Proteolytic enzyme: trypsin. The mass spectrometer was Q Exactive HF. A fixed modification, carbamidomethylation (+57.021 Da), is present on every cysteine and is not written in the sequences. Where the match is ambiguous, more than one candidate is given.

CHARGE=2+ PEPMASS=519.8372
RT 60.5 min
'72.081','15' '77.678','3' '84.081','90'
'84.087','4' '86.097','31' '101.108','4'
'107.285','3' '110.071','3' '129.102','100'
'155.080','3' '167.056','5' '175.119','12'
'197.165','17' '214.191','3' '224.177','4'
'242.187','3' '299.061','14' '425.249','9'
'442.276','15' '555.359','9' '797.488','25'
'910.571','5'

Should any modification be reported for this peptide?
No modification to report.

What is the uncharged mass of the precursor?
Evaluating 2 × (m/z − 1.00728) gives 1037.660 Da.

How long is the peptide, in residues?
It has 9 residues.

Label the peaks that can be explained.
175.119 is y1 +R, 442.276 is y4 +PGL, 555.359 is y5 +L, 797.488 is y7 +LE, 910.571 is y8 +I, 242.187 is b2 +KI, 425.249 is y4-NH3, 224.177 is b2-H2O, 101.108 is a1, 214.191 is a2, 84.081 is imm(K-NH3), 86.097 is imm(L/I)

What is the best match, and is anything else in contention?
KILELPGLR
Est. probability: 99%

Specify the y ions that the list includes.
y1, y4, y5, y7 and y8.

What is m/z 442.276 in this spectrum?
m/z 442.276 is identified as y4, representing the last 4 residues (PGLR), charge 1+.